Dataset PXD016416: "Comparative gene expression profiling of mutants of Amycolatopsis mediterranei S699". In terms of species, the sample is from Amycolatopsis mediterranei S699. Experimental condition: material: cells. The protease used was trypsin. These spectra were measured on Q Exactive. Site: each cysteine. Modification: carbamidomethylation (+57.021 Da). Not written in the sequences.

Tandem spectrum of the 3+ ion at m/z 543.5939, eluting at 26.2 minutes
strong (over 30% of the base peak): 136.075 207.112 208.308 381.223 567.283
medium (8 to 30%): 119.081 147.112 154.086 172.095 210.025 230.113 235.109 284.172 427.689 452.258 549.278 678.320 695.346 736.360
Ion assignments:
y1 +K 147.112
y2 +H 284.172
y3 +P 381.223
y4 +A 452.258
y5 +D 567.283
y6 +Q 695.346
b2 +AY 235.109
y5-H2O 549.278
y6-NH3 678.320
a2 207.112
internal TQ 230.113
imm. Y 136.075
Peptide matches: {"AYTQDQNLQDAPHK": "99%"}
Calculated mass: 1627.7590 Da; Precursor mass error: +0.5 ppm; Matched intensity: 73%; Bond coverage: 7 of 13; Taxon: Amycolatopsis mediterranei; Precursor neutral mass: 1627.760 Da; Peptide ends: one end was not made by the enzyme